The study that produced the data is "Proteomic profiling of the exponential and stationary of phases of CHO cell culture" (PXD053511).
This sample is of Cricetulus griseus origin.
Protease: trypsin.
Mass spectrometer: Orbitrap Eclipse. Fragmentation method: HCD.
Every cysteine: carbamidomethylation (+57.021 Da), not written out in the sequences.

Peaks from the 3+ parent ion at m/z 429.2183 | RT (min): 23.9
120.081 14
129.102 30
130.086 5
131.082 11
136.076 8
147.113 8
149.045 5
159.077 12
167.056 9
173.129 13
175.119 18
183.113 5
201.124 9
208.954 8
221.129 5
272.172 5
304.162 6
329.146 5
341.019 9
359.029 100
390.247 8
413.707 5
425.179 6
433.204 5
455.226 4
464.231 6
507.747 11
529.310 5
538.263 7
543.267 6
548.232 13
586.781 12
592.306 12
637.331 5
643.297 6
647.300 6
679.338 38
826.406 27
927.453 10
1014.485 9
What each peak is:
679.338	y6
826.406	y7
175.119	y1
120.081	Imm-F
173.129	a2
592.306	y5
586.781	y11^2
507.747	y9^2
927.453	y8
201.124	b2
1014.485	y9
390.247	y3
464.231	y8^2
543.267	y10^2
413.707	y7^2
183.113	b2-H2O
455.226	y8-H2O^2
Proposed peptide: ISASTFSSDSKR (99%)
PTMs: none; Chemical formula: C53H88N16O21; Mass error: +1.6 ppm
Apparently also in the isolation window: TGHEIVVDEER, charge 3, m/z 428.55; its peaks: b2 159.077, y2 304.162, b4 425.179, y3 433.204, b5 538.263, y4 548.232, b6 637.331, y5 647.300